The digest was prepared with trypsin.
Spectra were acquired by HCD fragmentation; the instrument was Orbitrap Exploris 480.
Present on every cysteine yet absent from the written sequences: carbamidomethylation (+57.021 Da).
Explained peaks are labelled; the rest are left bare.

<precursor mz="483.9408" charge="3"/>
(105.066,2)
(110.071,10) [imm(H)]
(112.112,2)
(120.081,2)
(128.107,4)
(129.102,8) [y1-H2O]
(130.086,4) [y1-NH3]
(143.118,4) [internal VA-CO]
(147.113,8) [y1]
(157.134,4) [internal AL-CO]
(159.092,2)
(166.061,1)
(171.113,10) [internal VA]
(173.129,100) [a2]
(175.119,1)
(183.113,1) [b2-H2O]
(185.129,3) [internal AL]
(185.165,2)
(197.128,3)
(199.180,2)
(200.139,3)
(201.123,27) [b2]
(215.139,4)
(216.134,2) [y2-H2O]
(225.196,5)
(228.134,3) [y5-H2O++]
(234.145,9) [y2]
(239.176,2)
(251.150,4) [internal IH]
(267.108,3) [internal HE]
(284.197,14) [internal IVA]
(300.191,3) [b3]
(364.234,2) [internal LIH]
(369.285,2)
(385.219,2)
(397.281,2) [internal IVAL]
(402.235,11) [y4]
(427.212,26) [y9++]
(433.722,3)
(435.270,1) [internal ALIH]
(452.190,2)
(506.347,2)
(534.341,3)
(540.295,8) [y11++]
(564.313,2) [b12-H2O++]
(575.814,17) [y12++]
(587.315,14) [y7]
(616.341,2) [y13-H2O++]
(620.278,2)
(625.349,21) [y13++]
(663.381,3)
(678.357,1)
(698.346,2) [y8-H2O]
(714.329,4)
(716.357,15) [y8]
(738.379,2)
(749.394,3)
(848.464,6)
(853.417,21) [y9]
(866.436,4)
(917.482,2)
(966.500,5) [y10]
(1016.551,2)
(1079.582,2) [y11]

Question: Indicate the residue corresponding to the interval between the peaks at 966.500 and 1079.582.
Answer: A difference of 113.082 is observed; it matches leucine or isoleucine (L/I), residue mass 113.084.

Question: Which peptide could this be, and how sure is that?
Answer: SIVALIHEGGAPASK
Reliability: 99%

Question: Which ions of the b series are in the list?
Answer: b2 and b3.

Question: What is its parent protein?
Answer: Bifunctional metallophosphatase/5'-nucleotidase (C0Q91_17575, A0AB37XEH4, Streptomyces albidoflavus), residues 267 to 281; it is shared, with other genes numbering 3.